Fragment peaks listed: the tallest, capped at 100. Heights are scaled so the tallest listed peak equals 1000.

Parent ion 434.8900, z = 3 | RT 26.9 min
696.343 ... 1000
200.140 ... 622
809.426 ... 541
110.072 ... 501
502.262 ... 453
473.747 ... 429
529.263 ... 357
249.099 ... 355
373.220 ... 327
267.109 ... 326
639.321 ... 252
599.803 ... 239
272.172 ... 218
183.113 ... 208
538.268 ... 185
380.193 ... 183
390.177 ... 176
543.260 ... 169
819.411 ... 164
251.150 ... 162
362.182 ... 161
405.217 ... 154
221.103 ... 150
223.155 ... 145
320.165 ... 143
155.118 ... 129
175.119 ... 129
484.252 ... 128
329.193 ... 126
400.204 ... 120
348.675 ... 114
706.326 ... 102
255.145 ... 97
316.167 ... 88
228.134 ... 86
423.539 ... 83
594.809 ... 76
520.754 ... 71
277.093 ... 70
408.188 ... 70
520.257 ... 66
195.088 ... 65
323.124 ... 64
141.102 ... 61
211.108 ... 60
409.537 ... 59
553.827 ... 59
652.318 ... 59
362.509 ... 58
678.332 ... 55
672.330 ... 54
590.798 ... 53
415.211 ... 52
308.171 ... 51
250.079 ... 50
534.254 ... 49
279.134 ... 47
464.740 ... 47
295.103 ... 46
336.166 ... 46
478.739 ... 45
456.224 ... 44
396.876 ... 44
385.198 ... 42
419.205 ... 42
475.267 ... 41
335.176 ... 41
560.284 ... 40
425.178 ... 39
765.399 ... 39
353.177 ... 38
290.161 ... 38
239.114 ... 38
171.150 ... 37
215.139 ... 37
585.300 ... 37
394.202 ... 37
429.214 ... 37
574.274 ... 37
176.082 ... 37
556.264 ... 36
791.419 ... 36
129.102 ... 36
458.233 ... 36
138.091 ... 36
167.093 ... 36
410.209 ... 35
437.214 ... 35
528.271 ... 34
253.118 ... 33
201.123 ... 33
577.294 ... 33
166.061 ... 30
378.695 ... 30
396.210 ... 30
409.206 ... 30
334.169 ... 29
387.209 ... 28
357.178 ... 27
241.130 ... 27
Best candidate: NLEHLGHETPR, firm
Mods: none; Elemental formula: C55H87N19O18; Calculated monoisotopic mass: 1301.6476 Da; Precursor error: +0.4 ppm; Share of listed intensity explained: 68%; Backbone bonds with an ion: 10 of 10; Observed mass: 1301.648 Da; Stretches of unproven order: none
Marked peaks: 696.343 = y6, 200.140 = a2, 809.426 = y7, 110.072 = imm(H), 502.262 = y4, 473.747 = y8^2, 529.263 = y9-18^2, 249.099 = int(EH-18), 373.220 = y3, 267.109 = int(EH), 639.321 = y5, 272.172 = y2, 538.268 = y9^2, 380.193 = int(LEH), 251.150 = int(HL), 362.182 = int(LEH-18), 405.217 = y7^2, 223.155 = int(HL-28), 320.165 = y5^2, 175.119 = y1, 484.252 = y4-18, 348.675 = y6^2, 255.145 = y2-17, 316.167 = y8^3, 228.134 = b2, 594.809 = y10^2, 195.088 = int(GH), 211.108 = b2-17, 678.332 = y6-18, 308.171 = int(HLG), 464.740 = y8-18^2, 396.876 = y10^3, 425.178 = int(GHET), 239.114 = int(EH-28), 429.214 = precursor-17^3, 556.264 = b10-17^2, 791.419 = y7-18, 167.093 = int(GH-28), 437.214 = int(EHLG), 396.210 = y7-18^2, 357.178 = b3

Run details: Origin (species): Homo sapiens. Fragmentation was done with HCD.